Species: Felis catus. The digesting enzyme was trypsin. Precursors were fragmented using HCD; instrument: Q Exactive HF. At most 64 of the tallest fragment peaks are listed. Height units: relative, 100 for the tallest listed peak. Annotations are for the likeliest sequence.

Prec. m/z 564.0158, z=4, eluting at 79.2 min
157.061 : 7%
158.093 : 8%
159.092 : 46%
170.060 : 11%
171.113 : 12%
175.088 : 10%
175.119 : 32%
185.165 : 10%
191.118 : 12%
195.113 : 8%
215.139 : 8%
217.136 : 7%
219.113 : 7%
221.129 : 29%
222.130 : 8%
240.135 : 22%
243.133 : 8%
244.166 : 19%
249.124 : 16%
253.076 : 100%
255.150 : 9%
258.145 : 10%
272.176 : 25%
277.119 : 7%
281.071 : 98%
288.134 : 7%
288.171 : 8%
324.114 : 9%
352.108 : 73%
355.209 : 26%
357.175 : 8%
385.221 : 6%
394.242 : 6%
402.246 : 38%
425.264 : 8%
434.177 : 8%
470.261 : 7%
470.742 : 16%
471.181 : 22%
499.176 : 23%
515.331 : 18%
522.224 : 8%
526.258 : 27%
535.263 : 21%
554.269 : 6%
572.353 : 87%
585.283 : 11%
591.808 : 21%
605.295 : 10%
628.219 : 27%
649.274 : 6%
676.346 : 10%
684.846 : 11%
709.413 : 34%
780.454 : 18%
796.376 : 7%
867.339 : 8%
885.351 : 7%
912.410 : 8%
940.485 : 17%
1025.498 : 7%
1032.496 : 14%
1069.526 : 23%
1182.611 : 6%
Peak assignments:
y1-NH3: 158.093
imm. W: 159.092
internal-GI: 171.113
y1: 175.119
internal-AF-CO: 191.118
internal-IE-CO: 215.139
internal-AF: 219.113
internal-EK-H2O: 240.135
internal-IE: 243.133
internal-FE-CO: 249.124
a2: 253.076
internal-EK: 258.145
internal-FE: 277.119
b2: 281.071
a3: 324.114
b3: 352.108
y7(2+): 355.209
y10(3+): 357.175
y4-NH3: 385.221
y4: 402.246
b7-H2O(2+): 434.177
y9(2+): 470.742
a4: 471.181
b4: 499.176
y5: 515.331
y10-H2O(2+): 526.258
y10(2+): 535.263
y6: 572.353
y11(2+): 591.808
b5: 628.219
y12(2+): 684.846
y7: 709.413
y8: 780.454
b7-H2O: 867.339
b7: 885.351
y9: 940.485
y10: 1069.526
y11: 1182.611
Candidates:
1. C(+39.99)HAFEKEWIEC(+57.02)AHGIGGIR (0.75)
Observed mass: 2252.034 Da